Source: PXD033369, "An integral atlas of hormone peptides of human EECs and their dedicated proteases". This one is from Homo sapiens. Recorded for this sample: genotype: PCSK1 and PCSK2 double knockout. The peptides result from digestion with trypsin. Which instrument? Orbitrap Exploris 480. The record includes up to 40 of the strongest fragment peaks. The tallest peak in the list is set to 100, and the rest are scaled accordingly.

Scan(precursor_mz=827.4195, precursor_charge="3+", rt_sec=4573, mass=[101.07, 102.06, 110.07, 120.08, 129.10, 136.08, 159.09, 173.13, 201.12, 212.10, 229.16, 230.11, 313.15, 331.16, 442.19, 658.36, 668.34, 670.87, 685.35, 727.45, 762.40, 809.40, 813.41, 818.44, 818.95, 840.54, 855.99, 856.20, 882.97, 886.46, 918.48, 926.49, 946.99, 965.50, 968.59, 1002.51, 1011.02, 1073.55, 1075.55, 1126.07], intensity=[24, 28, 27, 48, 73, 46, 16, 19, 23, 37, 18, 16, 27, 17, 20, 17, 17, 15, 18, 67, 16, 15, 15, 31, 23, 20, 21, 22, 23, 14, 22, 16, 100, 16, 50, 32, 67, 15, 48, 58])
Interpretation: [Carbamyl]-SVTEQGAELSNEERNLLSVAYK [tentative]
Precursor neutral mass: 2479.237 Da
Fragment assignments: immonium Q = 101.07, immonium E = 102.06, y1-H2O = 129.10, immonium Y = 136.08, VT-CO internal = 173.13, VT internal = 201.12, b2-H2O = 212.10, b2 = 230.11, b3-H2O = 313.15, b3 = 331.16, b4-H2O = 442.19, y14²⁺ = 818.44, y15²⁺ = 882.97, y16²⁺ = 918.48, y17²⁺ = 946.99, y18-NH3²⁺ = 1002.51, y18²⁺ = 1011.02, y19²⁺ = 1075.55, y20²⁺ = 1126.07